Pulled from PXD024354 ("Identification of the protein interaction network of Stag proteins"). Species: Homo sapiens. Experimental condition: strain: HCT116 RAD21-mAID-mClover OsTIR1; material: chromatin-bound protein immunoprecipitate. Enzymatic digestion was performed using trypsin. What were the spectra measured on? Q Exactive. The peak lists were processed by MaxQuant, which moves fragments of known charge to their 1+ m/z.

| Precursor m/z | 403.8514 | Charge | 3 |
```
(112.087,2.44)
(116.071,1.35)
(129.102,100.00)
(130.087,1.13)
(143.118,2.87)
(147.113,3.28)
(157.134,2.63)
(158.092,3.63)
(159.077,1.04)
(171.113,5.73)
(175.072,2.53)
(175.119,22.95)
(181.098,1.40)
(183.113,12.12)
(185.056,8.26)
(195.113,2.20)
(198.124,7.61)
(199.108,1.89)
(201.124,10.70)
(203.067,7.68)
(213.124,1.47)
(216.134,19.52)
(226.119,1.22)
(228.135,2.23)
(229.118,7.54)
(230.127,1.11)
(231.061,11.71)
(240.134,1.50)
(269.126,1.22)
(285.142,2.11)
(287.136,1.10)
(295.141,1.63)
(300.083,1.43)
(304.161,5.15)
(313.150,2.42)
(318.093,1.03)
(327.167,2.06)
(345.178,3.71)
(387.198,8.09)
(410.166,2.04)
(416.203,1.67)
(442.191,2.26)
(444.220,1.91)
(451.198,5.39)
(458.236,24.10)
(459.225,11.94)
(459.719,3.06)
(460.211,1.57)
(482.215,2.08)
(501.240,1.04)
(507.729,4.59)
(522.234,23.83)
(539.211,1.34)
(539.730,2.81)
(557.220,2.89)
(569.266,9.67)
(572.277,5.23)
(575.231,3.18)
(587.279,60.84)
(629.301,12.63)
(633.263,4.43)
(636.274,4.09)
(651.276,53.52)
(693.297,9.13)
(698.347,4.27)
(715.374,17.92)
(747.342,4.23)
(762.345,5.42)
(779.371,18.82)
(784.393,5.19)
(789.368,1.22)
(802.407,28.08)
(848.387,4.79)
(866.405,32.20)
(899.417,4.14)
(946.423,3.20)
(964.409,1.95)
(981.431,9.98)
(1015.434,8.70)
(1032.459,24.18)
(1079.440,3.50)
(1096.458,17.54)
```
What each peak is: 175.119 = y1 +R, 304.161 = y2 +E, 451.198 = y3 +M[+15.9949], 522.234 = y4 +A, 651.276 = y5 +E, 779.371 = y6 +K, 866.405 = y7 +S, 981.431 = y8 +D, 1096.458 = y9 +D, 229.118 = b2 +ID, 158.092 = y1-NH3, 287.136 = y2-NH3, 387.198 = y3-CH4SO, 458.236 = y4-CH4SO, 587.279 = y5-CH4SO, 633.263 = y5-H2O, 715.374 = y6-CH4SO, 762.345 = y6-NH3, 802.407 = y7-CH4SO, 848.387 = y7-H2O, 964.409 = y8-NH3, 482.215 = y8-H2O^2+, 1032.459 = y9-CH4SO, 1079.440 = y9-NH3, 539.730 = y9-H2O^2+, 201.124 = a2, 300.083 = DDS-H2O internal, 318.093 = DDS internal, 327.167 = SKE-H2O internal, 345.178 = SKE internal, 112.087 = imm. R-NH3
Sequences that fit: {"IDDSKEAM[+15.9949]ER": "99%"}
Modified residues: oxidation on M8
Monoisotopic mass: 1208.5343 Da
Error: -1.6 ppm
Matched intensity: 56%
Bonds covered: 9 of 9
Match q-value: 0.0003
Taxon: Homo sapiens
Measured neutral mass: 1208.532 Da
Residues the ladder does not order: none